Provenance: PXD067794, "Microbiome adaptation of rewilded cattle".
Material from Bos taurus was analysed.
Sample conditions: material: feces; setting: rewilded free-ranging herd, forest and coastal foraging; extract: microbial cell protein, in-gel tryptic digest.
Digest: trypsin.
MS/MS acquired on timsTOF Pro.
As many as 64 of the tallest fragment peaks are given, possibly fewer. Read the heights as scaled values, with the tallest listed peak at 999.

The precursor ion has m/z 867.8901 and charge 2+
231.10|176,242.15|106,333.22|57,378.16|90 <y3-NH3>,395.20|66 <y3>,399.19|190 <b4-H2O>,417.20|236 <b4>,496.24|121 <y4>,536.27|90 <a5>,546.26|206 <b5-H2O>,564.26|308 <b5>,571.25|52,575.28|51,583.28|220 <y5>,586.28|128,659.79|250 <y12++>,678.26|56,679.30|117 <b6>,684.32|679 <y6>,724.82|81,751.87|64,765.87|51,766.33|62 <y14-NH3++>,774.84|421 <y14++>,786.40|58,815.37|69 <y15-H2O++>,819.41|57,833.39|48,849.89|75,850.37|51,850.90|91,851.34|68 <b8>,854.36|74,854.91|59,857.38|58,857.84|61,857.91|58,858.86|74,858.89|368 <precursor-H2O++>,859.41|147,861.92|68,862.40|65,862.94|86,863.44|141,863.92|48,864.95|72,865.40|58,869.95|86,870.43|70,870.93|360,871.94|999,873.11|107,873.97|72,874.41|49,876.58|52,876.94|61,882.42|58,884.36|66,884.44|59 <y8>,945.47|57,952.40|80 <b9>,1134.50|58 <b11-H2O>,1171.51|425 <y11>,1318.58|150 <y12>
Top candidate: SVTEFN(+0.98)GDTVTSTM(+15.99)TK [near certain]
PTMs: deamidation on N6 and oxidation on M14
Calculated mass: 1733.7666 Da
Precursor error: -0.5 ppm
Intensity explained: 50%
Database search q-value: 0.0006
From protein: Fatty acid-binding protein, liver (FABP1, P80425)
Measured neutral mass: 1733.766 Da